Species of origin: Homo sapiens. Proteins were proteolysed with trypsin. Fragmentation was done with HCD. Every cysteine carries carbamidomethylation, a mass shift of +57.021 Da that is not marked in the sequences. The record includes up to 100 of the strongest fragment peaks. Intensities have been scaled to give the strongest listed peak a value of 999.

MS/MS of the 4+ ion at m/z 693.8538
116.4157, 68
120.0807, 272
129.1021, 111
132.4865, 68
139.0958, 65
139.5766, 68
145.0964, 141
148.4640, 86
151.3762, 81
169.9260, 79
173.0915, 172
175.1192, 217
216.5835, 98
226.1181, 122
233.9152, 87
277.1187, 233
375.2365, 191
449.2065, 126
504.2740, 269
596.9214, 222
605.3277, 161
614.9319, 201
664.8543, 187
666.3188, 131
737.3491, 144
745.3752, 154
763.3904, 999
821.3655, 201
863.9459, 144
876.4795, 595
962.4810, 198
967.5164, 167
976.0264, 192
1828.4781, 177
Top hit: TAFESGDLPQAASHLQELLASTESIR isolated at M+1, probability 90%
Modified residues: none
Molecular formula: C119H191N33O43
Backbone bonds with an ion: 9 of 25
Protein match: Interferon-inducible GTPase 5 (IRGC, Q6NXR0)
Location: 29-54
Organism: Homo sapiens
Peak annotations: 120.08 is imm(F); 145.10 is a2; 173.09 is b2; 175.12 is y1; 226.12 is int. PQ; 277.12 is int. FE; 375.24 is y3; 449.21 is b4; 504.27 is y4; 605.33 is y5; 745.38 is y7-H2O; 763.39 is y7; 821.37 is b8; 876.48 is y8; 967.52 is y18-NH3²⁺; 976.03 is y18²⁺